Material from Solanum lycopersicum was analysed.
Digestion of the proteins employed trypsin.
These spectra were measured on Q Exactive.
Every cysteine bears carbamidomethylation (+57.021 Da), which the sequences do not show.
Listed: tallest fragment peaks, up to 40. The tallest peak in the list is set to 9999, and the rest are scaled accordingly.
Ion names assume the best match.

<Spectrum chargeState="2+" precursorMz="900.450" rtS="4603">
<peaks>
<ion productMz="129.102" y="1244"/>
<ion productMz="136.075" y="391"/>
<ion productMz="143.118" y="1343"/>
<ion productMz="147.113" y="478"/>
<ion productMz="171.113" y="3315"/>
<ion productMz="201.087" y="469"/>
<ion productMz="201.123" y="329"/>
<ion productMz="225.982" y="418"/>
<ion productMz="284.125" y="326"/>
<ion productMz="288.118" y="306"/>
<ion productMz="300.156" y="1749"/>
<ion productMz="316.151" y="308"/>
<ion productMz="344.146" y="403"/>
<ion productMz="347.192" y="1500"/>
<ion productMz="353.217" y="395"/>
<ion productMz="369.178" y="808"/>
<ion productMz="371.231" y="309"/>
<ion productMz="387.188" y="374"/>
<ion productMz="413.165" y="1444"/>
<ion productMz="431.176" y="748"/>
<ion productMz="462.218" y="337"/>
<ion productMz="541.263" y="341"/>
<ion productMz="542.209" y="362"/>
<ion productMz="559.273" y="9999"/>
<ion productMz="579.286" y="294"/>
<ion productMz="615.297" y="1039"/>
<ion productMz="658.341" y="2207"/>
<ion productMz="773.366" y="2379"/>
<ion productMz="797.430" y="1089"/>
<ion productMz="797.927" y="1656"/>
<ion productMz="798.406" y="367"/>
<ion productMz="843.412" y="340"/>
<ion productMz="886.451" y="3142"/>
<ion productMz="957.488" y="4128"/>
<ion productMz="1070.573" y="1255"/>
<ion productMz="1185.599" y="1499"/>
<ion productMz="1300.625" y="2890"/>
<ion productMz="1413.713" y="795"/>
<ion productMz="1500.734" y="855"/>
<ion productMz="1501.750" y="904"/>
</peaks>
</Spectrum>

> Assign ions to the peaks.
y1 +K: 147.113
y3 +AE: 347.192
y4 +D: 462.218
y5 +P: 559.273
y6 +V: 658.341
y7 +D: 773.366
y8 +L: 886.451
y9 +A: 957.488
y10 +L: 1070.573
y11 +D: 1185.599
y12 +D: 1300.625
y13 +L: 1413.713
y14 +S: 1500.734
b2 +VA: 171.113
b3 +E: 300.156
b4 +S: 387.188
b6 +LD: 615.297
b8 +DL: 843.412
y1-H2O: 129.102
y5-H2O: 541.263
b4-H2O: 369.178
a2: 143.118
int(AE): 201.087
int(SL): 201.123
int(PDA): 284.125
int(AES): 288.118
int(SLD): 316.151
int(LDD): 344.146
int(PDAE): 413.165
int(SLDD): 431.176

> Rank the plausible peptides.
VAESLDDLALDVPDAEK (0.99)

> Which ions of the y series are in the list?
y1, y3, y4, y5, y6, y7, y8, y9, y10, y11, y12, y13 and y14.

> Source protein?
MI domain-containing protein (LOC101258853, A0A3Q7G6Q9), residues 677 to 693.

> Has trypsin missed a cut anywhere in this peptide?
Zero missed sites.